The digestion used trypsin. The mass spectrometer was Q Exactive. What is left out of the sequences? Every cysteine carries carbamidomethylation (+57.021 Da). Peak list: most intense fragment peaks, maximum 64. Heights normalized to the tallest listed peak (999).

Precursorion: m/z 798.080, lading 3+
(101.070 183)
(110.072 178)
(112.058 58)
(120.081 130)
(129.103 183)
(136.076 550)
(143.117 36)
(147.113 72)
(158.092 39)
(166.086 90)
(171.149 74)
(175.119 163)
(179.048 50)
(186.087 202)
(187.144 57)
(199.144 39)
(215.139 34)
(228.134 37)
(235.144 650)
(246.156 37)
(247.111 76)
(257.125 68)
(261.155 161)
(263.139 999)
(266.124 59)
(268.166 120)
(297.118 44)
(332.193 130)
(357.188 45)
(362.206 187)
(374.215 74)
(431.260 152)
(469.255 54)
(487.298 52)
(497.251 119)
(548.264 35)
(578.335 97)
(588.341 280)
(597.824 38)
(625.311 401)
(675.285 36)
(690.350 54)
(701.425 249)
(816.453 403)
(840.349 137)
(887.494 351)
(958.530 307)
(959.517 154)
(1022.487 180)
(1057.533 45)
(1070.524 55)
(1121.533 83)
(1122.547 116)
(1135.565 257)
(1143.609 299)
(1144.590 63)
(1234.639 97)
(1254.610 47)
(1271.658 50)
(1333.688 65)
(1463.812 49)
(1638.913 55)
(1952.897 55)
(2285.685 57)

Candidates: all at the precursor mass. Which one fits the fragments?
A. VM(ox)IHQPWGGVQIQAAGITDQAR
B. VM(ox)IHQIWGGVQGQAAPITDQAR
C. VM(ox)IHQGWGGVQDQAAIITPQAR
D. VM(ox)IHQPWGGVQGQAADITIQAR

D, i.e. VM(ox)IHQPWGGVQGQAADITIQAR.

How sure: 0.99
Fragment ions: immonium Q 101.07 | immonium H 110.07 | y1-NH3 158.09 | y1 175.12 | y2 246.16 | b2 247.11 | GQA internal 257.13 | y3-NH3 357.19 | y3 374.22 | a4 469.26 | y4 487.30 | b4 497.25 | y5 588.34 | b5 625.31 | y6 701.43 | y7 816.45 | y8 887.49 | y9 958.53 | b9 1022.49 | y11 1143.61 | y12 1271.66